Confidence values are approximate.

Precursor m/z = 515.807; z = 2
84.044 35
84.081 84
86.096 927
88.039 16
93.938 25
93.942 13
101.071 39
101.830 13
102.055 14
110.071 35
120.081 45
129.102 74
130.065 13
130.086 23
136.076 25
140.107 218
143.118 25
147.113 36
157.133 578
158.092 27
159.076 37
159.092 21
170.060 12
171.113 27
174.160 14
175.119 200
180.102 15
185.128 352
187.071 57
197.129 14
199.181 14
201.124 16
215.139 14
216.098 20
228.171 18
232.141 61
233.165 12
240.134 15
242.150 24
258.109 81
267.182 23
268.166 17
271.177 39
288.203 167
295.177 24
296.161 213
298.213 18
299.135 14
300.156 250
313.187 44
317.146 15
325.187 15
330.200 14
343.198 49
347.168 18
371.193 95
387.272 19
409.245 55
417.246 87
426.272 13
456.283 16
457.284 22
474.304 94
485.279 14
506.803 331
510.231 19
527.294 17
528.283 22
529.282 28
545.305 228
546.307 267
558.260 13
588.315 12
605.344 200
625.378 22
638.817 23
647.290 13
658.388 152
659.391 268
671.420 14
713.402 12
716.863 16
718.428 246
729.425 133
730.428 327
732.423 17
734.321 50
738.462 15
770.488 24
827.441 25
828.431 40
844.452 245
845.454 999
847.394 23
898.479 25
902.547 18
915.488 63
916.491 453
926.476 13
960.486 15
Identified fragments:
175.119  y1 +R
288.203  y2 +I
387.272  y3 +V
474.304  y4 +S
605.344  y5 +M
718.428  y6 +I
902.547  y7 +K[+56.0262]
313.187  b2 +QK[+56.0262]
426.272  b3 +I
158.092  y1-NH3
271.177  y2-NH3
588.315  y5-NH3
295.177  b2-H2O
296.161  b2-NH3
409.245  b3-NH3
101.071  a1
506.803  precursor-H2O 2+
84.044  imm Q-NH3
86.096  imm L/I
Candidate peptides:
* QK[+56.0262]IMSVIR [probable, 90%]
Modified residues: propionylation on K2
Chemical formula: C45H83N13O12S
Share of listed intensity explained: 30%
Backbone bonds with an ion: 7 of 7
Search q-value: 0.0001
Observed mass: 1029.599 Da

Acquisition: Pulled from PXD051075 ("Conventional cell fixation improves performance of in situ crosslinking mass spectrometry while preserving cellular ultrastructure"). Species in the dataset: Escherichia coli and Homo sapiens. Recorded for this sample: strain: A549; material: cells; treatment: 4% formaldehyde fixation; dose: 1 mM labeling reagent; time: 30 min labeling; medium: Ham's F-12K with 10% FBS. The proteins were cleaved with trypsin. Peptides were fragmented with HCD and the spectra were recorded on Orbitrap Eclipse.